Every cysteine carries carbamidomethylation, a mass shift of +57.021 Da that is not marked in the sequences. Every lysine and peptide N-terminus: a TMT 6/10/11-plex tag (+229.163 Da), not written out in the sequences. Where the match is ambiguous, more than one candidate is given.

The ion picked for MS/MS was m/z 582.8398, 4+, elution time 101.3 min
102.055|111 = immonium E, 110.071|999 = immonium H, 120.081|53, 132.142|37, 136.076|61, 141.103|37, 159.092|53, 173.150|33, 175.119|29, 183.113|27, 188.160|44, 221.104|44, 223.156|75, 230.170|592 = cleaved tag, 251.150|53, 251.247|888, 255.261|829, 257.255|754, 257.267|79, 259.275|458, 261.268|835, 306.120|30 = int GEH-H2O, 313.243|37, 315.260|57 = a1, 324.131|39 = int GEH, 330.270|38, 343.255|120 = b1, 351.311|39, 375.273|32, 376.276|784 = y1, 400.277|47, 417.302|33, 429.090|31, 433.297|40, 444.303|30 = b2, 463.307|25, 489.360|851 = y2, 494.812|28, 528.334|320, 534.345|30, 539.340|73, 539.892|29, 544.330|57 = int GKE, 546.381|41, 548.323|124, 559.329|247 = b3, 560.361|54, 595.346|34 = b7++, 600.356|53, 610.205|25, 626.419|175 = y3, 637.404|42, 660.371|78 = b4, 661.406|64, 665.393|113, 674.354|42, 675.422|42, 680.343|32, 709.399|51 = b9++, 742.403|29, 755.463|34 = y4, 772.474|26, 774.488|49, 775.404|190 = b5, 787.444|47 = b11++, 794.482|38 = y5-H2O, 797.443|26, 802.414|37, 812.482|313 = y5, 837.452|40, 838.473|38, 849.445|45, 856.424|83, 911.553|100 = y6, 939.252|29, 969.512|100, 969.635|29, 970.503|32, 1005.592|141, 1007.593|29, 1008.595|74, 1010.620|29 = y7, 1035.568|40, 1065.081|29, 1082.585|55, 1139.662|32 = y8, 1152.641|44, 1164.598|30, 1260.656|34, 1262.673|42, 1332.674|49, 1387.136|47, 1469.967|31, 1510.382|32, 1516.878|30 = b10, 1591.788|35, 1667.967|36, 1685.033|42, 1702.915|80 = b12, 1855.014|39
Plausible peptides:
* ITDTDGKEVVGEHLK - secure
PTMs: only the fixed ones
Molecular formula: C94[13C]12H177N22[15N]3O32
Theoretical neutral mass: 2327.3305 Da
Share of listed intensity explained: 42%
Bond coverage: 13 of 14
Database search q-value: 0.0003
Species: Mytilus galloprovincialis
Stretches of unproven order: G6-K7

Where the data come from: The origin of the sample is Mytilus galloprovincialis. Proteins were digested with trypsin. Instrument | LTQ Orbitrap Elite.